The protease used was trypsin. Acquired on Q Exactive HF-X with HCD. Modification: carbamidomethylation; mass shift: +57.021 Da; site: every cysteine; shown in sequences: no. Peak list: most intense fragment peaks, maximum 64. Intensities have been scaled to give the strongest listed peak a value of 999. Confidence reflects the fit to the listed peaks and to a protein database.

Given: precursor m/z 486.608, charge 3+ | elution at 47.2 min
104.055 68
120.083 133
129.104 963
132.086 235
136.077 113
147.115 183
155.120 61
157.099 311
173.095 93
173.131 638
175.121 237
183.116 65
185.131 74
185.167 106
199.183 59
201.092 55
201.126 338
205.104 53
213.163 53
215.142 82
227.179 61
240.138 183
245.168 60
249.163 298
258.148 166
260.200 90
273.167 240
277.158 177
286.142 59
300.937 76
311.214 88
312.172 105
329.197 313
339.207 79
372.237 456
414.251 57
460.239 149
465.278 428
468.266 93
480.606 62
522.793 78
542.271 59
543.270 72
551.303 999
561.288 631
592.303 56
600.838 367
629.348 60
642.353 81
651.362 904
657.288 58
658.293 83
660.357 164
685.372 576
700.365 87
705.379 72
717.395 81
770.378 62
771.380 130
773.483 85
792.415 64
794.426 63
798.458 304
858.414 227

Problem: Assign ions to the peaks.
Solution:
ion	m/z
M immonium	104.06
a2	129.10
b2	157.10
VT-CO internal	173.13
y1	175.12
VT-H2O internal	183.12
LV-CO internal	185.17
VT internal	201.13
LV internal	213.16
b3-H2O	240.14
b3	258.15
GDL internal	286.14
b4-H2O	339.21
y8²⁺	465.28
precursor-H2O³⁺	480.61
y9²⁺	522.79
y10²⁺	551.30
y11²⁺	600.84
b7	642.35
y12²⁺	651.36
y6-NH3	700.37
y6	717.40
y7-H2O	798.46

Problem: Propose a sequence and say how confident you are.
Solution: GVTVGDLVTMPGRR (0.99)

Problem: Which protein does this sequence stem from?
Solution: VOC family protein (CKN69_04800, A0A5F0MG81, Carnobacterium divergens), residues 95 to 108.